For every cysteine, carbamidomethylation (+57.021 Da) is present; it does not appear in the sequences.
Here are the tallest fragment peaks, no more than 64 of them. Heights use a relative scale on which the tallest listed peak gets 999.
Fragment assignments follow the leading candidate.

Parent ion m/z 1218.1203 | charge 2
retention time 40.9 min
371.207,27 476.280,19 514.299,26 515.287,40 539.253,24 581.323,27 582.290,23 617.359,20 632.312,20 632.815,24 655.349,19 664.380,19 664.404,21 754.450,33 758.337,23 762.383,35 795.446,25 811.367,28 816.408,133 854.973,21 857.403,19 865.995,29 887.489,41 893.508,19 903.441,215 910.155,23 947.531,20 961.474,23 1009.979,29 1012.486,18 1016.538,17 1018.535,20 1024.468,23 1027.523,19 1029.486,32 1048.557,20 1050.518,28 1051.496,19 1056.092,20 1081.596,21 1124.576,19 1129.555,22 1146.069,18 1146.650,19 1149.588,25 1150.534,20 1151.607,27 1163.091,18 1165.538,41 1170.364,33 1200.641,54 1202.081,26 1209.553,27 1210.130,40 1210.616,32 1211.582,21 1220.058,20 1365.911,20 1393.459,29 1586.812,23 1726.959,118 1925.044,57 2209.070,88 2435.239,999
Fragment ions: 476.280 = y4, 816.408 = y7 +PNE, 903.441 = y8 +S, 1050.518 = y9 +F, 1149.588 = y10 +V, 961.474 = y18++, 2209.070 = y20 +WT, 514.299 = b4, 857.403 = b8-H2O, 1027.523 = b10-H2O, 2435.239 = precursor
Suggested sequence: IIWTSGCGGLQLVFSPNEEVTK (90%)
Mods: only the fixed ones; Molecular formula: C109H171N27O34S; Neutral mass: 2434.226 Da; Residues the ladder does not order: W3-T4, S5-L12, P16-E18, E19-K22

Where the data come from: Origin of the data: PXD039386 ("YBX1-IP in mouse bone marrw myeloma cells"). The sample analysed here came from Mus musculus. Experimental condition: material: bone marrow myeloma cells; treatment: immunoprecipitation with anti-YBX1 antibody; extract: YBX1 immunoprecipitate, in-gel trypsin digest. Proteins were proteolysed with trypsin. Instrument: Q Exactive HF, CID.